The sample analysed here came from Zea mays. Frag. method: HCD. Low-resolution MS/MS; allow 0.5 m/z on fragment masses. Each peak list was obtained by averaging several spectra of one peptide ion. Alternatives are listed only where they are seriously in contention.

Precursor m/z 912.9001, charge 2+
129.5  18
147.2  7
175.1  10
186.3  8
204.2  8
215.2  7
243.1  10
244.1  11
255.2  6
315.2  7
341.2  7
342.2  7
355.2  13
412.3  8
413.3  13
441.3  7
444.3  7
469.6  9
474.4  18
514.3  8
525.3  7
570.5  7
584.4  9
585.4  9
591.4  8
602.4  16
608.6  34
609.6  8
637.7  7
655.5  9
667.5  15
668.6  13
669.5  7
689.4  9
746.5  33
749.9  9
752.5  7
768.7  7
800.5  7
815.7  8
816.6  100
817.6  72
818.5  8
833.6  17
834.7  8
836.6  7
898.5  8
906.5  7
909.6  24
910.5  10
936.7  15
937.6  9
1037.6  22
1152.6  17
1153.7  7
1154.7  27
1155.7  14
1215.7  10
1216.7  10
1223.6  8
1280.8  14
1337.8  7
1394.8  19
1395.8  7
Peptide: GAGGGMGGGADGAYGSGAGGGVGK
P(correct): 99%
Could also be: none
Chemical formula: C72H113N25O29S
Fragment assignments: y1 at 147.2; y2 at 204.2; a4 at 215.2; b4 at 243.1; b6-H2O at 413.3; y6 at 474.4; b9-H2O or y8-H2O at 584.4; y8-NH3 at 585.4; y8 or b9 at 602.4; b10-H2O at 655.5; y9 at 689.4; y10 at 746.5; b13-H2O at 898.5; y11 at 909.6; y11 iso1 at 910.5; y13 at 1037.6; y14 at 1152.6; y14 iso1 at 1153.7; b16 or y15 at 1223.6; y16 at 1280.8; y17 at 1337.8; y18 at 1394.8; y18 iso1 at 1395.8